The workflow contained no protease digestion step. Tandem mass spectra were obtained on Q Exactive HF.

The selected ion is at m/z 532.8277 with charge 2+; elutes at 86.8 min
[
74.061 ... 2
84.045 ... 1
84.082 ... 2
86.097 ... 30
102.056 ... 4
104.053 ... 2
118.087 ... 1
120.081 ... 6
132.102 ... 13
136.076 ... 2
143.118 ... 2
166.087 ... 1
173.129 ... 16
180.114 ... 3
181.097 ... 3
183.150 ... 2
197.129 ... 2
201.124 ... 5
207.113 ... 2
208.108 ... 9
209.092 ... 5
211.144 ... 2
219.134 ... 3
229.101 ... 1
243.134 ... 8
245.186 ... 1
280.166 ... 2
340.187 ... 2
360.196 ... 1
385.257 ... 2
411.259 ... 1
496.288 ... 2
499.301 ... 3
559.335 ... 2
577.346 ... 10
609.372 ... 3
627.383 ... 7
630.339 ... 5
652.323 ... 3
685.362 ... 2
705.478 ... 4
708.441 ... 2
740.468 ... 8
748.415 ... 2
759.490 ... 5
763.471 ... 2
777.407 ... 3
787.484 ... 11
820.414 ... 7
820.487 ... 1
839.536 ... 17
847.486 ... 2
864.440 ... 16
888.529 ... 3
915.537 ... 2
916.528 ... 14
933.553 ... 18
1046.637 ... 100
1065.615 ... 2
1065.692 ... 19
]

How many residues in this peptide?
Residue count: 9.

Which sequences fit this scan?
QPVLRPLEL - high, 99%

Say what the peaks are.
imm E-H2O at 84.045, imm L/I at 86.097, imm E at 102.056, y1+ at 132.102, b2-H2O+ at 208.108, b2-NH3+ at 209.092, y2-H2O+ at 243.134, internal PLE at 340.187, internal RPLE at 496.288, b5-NH3+ at 577.346, y5-H2O+ at 609.372, y5+ at 627.383, y6+ at 740.468, b7-NH3+ at 787.484, y7+ at 839.536, b8-H2O+ at 915.537, b8-NH3+ at 916.528, b8+ at 933.553

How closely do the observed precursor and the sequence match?
The error is +1.8 ppm, given a calculated m/z of 532.8268.